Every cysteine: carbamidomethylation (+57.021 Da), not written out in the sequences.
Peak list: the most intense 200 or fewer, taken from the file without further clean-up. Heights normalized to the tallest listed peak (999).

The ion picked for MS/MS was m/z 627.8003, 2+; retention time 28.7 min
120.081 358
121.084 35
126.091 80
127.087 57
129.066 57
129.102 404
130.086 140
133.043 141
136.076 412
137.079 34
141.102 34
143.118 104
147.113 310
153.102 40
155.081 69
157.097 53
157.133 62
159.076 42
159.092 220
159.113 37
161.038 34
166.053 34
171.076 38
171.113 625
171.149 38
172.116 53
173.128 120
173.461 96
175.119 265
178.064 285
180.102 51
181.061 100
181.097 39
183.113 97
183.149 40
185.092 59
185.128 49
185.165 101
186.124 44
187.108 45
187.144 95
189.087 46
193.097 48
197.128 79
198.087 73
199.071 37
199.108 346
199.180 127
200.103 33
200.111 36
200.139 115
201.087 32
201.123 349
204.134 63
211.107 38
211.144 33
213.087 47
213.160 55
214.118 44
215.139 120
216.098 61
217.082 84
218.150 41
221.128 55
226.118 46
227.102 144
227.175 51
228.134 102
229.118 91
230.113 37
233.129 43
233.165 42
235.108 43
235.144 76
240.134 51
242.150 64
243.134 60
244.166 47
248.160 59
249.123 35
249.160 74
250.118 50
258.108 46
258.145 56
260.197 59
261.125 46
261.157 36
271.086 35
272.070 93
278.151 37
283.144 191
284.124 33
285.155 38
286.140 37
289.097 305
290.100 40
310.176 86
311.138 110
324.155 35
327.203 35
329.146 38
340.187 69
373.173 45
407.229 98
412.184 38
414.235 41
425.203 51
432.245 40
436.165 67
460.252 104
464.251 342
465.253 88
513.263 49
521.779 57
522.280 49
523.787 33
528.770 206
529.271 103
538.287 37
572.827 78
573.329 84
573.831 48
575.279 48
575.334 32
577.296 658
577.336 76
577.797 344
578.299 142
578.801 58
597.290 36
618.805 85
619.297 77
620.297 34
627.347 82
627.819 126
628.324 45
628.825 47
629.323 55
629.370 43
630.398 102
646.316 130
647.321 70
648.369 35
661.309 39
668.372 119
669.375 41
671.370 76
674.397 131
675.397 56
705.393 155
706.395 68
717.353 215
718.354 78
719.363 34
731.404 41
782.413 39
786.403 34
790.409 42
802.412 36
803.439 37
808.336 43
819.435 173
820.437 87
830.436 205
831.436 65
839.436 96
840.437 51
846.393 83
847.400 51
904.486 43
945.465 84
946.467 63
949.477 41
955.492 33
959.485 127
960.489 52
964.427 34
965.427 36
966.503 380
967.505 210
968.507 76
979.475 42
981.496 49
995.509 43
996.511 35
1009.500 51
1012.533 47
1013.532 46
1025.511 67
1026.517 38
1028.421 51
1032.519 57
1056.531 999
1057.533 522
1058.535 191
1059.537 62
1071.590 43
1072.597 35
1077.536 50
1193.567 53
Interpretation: CQFNGAIGPYK (confidence 99%)
Modified residues: only the fixed ones | Theoretical neutral mass: 1253.5863 Da | Precursor error: -0.2 ppm | Explained intensity: 23% | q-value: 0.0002 | Order taken from the database: C1-Q2
Ions assigned: y1 at 147.11, y2 at 310.18, y3 at 407.23, y4 at 464.25, y5 at 577.34, y6 at 648.37, y7 at 705.39, y8 at 819.44, y9 at 966.50, b2 at 289.10, b3 at 436.17, y1-H2O at 129.10, y1-NH3 at 130.09, y8-NH3 at 802.41, y9-NH3 at 949.48, y10-NH3 at 1077.54, b2-H2O at 271.09, b2-NH3 at 272.07, a1 at 133.04, internal-GAI at 242.15, Imm-F at 120.08, Imm-Y at 136.08, Imm-F isotope at 121.08, Imm-Y isotope at 137.08, b2 isotope at 290.10, y4 isotope at 465.25, y7 isotope at 706.40, y8 isotope at 820.44, y9 isotope at 967.51, y9 2nd isotope at 968.51
Apparently also in the isolation window: TPPELAADVADR [z=2] - y1 at 175.12, b2 at 199.11, b4 at 425.20, y4 at 460.25, b5 at 538.29, y5 at 575.28, y6 at 646.32, y7 at 717.35, y8 at 830.44, y9 at 959.49, y10 at 1056.53

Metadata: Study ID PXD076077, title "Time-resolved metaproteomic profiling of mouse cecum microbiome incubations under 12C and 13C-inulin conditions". Protease: trypsin. The mass spectrometer used was Orbitrap Fusion, with HCD as the fragmentation method.